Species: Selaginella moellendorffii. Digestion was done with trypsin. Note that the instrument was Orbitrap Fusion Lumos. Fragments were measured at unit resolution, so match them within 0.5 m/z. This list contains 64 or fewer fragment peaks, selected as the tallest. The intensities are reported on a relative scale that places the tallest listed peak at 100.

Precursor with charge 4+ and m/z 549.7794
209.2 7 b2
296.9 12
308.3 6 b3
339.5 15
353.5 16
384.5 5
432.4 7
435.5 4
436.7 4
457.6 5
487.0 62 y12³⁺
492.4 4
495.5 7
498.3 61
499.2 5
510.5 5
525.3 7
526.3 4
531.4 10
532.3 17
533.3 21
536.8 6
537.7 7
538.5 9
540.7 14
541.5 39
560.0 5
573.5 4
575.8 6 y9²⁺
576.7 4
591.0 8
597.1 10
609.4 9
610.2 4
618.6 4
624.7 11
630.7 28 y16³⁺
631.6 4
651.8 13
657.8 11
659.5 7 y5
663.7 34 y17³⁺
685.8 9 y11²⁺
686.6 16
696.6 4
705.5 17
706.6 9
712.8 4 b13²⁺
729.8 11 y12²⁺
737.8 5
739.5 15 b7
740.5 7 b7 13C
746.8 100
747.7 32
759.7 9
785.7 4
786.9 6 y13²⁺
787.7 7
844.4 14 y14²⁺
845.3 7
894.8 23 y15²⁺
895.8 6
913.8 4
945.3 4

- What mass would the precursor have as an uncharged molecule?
  2195.088 Da. Working: subtract the proton mass 1.00728 from the m/z, then multiply by 4.

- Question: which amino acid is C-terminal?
  Arginine, symbol R.

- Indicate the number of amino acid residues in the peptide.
  Number of residues: 19.

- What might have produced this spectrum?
  1. AHVTTNDSGYHQLISHFLR - 99%

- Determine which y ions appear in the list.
  y5, y9, y11, y12, y13, y14, y15, y16 and y17.

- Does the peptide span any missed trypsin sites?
  Zero.

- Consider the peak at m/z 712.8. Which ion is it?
  At m/z 712.8 the ion is b13²⁺, which denotes the first 13 residues (AHVTTNDSGYHQL), charge 2+.